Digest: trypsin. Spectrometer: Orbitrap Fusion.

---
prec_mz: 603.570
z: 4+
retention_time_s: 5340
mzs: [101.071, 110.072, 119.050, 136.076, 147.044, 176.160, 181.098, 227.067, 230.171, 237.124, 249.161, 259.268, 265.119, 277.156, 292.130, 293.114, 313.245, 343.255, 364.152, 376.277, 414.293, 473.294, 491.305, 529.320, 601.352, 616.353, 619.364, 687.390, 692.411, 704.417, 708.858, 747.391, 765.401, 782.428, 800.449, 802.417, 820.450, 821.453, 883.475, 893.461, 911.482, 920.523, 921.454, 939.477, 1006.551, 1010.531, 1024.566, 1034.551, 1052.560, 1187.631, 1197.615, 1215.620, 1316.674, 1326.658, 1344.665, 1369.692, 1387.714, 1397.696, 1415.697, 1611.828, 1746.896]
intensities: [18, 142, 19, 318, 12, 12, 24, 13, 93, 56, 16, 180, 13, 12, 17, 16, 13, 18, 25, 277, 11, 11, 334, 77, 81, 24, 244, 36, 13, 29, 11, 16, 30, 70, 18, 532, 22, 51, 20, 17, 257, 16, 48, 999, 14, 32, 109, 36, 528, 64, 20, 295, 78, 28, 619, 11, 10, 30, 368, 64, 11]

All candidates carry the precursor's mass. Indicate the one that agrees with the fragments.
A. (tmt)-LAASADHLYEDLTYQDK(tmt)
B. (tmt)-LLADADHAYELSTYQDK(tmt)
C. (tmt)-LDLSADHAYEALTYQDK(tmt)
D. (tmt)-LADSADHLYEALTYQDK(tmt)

Answer: D
How many b and y ions match? 8 for A, 6 for B, 10 for C and 16 for D.

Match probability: 0.99
Ions assigned: 376.277 -> y1; 491.305 -> y2; 619.364 -> y3; 782.428 -> y4; 883.475 -> y5; 343.255 -> b1; 414.293 -> b2; 529.320 -> b3; 616.353 -> b4; 687.390 -> b5; 802.417 -> b6; 939.477 -> b7; 1052.560 -> b8; 1215.620 -> b9; 1344.665 -> b10; 1415.697 -> b11; 473.294 -> y2-18; 601.352 -> y3-18; 765.401 -> y4-17; 1034.551 -> b8-18; 1197.615 -> b9-18; 1326.658 -> b10-18; 1397.696 -> b11-18; 1611.828 -> b13-18; 911.482 -> a7; 1024.566 -> a8; 1187.631 -> a9; 1316.674 -> a10; 1387.714 -> a11; 237.124 -> internal TY-28; 249.161 -> internal LY-28; 265.119 -> internal TY; 277.156 -> internal LY; 292.130 -> internal YQ; 293.114 -> internal YE; 364.152 -> internal YEA; 101.071 -> Imm-Q; 110.072 -> Imm-H; 136.076 -> Imm-Y; 230.171 -> tag ion